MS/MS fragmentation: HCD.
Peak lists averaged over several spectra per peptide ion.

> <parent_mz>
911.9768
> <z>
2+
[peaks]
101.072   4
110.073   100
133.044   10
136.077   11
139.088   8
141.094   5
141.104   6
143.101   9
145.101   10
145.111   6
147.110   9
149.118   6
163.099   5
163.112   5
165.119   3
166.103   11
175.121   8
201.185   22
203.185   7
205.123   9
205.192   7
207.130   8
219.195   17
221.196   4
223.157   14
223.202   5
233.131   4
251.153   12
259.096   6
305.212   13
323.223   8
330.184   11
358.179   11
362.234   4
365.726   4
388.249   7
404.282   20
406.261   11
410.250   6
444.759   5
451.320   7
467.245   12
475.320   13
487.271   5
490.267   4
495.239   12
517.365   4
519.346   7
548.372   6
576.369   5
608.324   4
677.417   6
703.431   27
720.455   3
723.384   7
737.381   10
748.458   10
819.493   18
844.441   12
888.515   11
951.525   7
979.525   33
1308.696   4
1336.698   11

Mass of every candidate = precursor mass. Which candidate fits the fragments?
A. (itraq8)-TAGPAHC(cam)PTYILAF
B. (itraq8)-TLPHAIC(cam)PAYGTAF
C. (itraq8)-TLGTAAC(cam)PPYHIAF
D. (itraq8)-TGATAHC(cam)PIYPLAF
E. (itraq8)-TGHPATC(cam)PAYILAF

C fits best.

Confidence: 99%
Labelled peaks:
110.073 imm H
133.044 imm C(cam)
136.077 imm Y
305.212 tag ion
358.179 internal PPY
406.261 b_1+
487.271 y_4+
495.239 internal PPYH
519.346 b_2+
548.372 a_3+
576.369 b_3+
608.324 internal PPYHI
677.417 b_4+
720.455 a_5+
737.381 b_11++
748.458 b_5+
819.493 b_6+
844.441 y_7+
951.525 a_7+
979.525 b_7+
1308.696 a_10+
1336.698 b_10+